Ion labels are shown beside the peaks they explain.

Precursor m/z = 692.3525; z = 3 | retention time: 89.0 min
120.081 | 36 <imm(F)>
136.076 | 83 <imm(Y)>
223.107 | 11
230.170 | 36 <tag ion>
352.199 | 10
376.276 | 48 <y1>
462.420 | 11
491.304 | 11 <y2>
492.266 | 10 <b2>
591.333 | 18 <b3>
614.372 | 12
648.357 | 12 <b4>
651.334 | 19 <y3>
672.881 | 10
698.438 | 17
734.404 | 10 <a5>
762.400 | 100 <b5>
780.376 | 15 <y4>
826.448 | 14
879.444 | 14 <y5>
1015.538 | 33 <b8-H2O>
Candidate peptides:
1) [+229.1629]-FDVGNLASYVEC[+57.0215]DK[+229.1629] (0.99)
Monoisotopic mass: 2074.0447 Da; Precursor error: -4.3 ppm; Intensity explained: 84%; Bond coverage: 9 of 13; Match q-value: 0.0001; Taxon: Danio rerio; Residues whose order the peaks leave open: F1-D2, L6-Y9

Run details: Species sampled: Danio rerio. Digest: trypsin. Mass spectrometer: Q Exactive.